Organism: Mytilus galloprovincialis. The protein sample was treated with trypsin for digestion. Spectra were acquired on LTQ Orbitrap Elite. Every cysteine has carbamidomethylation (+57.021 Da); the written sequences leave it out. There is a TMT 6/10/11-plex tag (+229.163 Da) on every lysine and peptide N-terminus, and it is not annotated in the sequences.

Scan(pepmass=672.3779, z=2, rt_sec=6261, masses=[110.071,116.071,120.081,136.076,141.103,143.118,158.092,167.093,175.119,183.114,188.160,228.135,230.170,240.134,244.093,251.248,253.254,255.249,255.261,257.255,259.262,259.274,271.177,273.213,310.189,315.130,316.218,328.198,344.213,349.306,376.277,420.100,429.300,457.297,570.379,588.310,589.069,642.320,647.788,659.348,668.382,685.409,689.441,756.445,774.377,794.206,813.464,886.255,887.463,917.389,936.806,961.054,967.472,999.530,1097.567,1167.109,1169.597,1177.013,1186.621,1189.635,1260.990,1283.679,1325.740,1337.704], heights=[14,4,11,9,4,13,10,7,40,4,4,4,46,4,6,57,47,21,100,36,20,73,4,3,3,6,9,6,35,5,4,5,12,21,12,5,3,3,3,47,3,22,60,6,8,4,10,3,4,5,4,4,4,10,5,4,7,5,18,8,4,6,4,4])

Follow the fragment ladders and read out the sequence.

The precursor at m/z 672.3779 with charge 2+ has a neutral mass of 1342.741 Da.

y-ion series, C-terminus onward, starting at 19.018 (water plus a proton):
y1 175.119: +156.101 = R
y? 588.310: +413.191 = a gap of unknown composition
y? 659.348: +71.038 = A
y? 774.377: +115.029 = D
y? 887.463: +113.086 = L/I
The whole peptide (MH+) lies 456.29 above the last y ion, matching a gap (could be A + R, or L/I + N, or Q + V, after taking off the terminal +229.16, in either order)

Beginning at a proton (1.007), read the b ions from the N-terminus:
b1 344.213: +343.206 = N with the terminal +229.16
b2 457.297: +113.084 = L/I
b3 570.379: +113.082 = L/I
b4 685.409: +115.030 = D
b5 756.445: +71.036 = A
b6 813.464: +57.019 = G
b? 999.530: +186.066 = a gap (could be W, or A + D, or E + G, in either order)
What remains between the final b ion and the whole peptide (MH+, less water)? 326.21 = a gap of unknown composition

b 999.530 plus y 175.119 differs from the neutral mass plus two protons by 170.11 = a gap (could be A + V, or G + L/I, in either order)

These singly charged ions give only part of the sequence: NLLDAG[186.066][170.11]R. L stands for leucine or isoleucine, which have the same mass.

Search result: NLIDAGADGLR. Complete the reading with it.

AD accounts for the 186.066 gap (calc. 186.064).
GL accounts for the 170.11 gap (calc. 170.106).
Whole peptide: calculated 1342.741 Da, measured 1342.741.

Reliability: very strong
Assigned peaks: y1-NH3 (158.09) | y1 (175.12) | whole tag (230.17) | internal-DAG (244.09) | y2-NH3 (271.18) | internal-DAGA (315.13) | a1 (316.22) | y3-NH3 (328.20) | b1 (344.21) | a2 (429.30) | b2 (457.30) | b3 (570.38) | y6 (588.31) | y7-NH3 (642.32) | y7 (659.35) | b4-NH3 (668.38) | b4 (685.41) | b5 (756.45) | y8 (774.38) | b6 (813.46) | y9 (887.46) | b8 (999.53)